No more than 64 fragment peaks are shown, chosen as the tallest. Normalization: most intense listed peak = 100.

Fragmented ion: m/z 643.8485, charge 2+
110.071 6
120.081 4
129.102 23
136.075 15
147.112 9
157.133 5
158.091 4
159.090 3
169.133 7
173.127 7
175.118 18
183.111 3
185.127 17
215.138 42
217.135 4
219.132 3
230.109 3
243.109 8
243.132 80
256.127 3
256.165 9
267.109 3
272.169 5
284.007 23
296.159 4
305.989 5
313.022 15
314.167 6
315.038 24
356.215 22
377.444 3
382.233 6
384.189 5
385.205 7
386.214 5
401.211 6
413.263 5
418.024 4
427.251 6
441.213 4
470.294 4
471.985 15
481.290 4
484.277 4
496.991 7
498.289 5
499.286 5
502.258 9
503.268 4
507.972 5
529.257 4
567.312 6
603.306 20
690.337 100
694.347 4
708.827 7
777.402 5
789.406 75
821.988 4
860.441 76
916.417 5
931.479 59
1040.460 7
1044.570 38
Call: LELAAVSTTPER
Confidence in the match: near certain, 99%
Runners-up: none
Molecular formula: C55H95N15O20
Calculated mass: 1285.6878 Da
Error: -4.1 ppm
Explained intensity: 68%
Backbone bonds with an ion: 9 of 11
Source protein: Nuclear receptor subfamily 2 group E member 1 (NR2E1, Q9Y466)
Order not fixed by the main ion series: L1-E2, P10-E11
Ions assigned:
157.133 → int. LA-CO
158.091 → y1-NH3
175.118 → y1
185.127 → int. LA
215.138 → a2
243.132 → b2
256.165 → int. LAA
296.159 → int. ELA-H2O
314.167 → int. ELA
356.215 → b3
384.189 → y3-NH3
385.205 → int. ELAA
401.211 → y3
427.251 → b4
470.294 → a5
498.289 → b5
502.258 → y4
603.306 → y5
690.337 → y6
789.406 → y7
860.441 → y8
931.479 → y9
1044.570 → y10

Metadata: The sample was taken from Homo sapiens. The peptide ions were fragmented by HCD.